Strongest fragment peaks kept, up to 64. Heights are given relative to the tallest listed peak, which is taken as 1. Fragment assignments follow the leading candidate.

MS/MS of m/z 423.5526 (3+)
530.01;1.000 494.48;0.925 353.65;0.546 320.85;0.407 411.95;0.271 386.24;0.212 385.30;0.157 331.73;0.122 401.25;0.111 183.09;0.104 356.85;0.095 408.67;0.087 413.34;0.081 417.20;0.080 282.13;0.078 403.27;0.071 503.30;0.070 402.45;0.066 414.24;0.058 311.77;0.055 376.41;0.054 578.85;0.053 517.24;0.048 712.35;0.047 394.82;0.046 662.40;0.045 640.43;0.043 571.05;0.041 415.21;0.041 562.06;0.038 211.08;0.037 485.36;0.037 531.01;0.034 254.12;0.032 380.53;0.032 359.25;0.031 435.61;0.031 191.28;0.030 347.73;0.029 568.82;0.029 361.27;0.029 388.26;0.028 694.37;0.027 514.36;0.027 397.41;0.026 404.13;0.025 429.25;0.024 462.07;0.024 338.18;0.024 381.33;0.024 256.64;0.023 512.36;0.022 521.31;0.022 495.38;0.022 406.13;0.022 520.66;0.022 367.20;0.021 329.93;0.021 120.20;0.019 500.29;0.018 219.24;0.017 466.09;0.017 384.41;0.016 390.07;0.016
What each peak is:
mz,ion
503.30,y4
640.43,y5
320.85,y5 2+
385.30,y6 2+
494.48,y8 2+
530.01,y9 2+
353.65,y9 3+
211.08,b2
282.13,b3
429.25,b4
500.29,b5
183.09,a2
254.12,a3
401.25,a4
Possible identities:
- (pyro)-QVAFAEHAREK 99%
Modifications: cyclisation to pyroglutamate on the N-terminus; Theoretical neutral mass: 1267.6309 Da; Precursor mass error: +4.0 ppm; Cleavages seen: 6 of 10; From protein: Chaperonin GroEL (groEL, A0A1E7YW66); Residues: 5-15; Taxon: Acidithiobacillus caldus; Stretches of unproven order: Q1-V2, A8-K11

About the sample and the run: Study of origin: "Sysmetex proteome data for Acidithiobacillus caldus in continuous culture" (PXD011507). Taxonomy: Acidithiobacillus caldus. Recorded for this sample: strain: DSM 8584; genome: GCF_000175575.2; setting: axenic continuous culture, 38 °C; medium: Mackintosh basal salt medium with 5 mM potassium tetrathionate, pH 2.0. The digestion used trypsin. Fragment spectra were generated by CID and measured on LTQ Orbitrap Elite. Fragment m/z values are accurate only to about 0.5.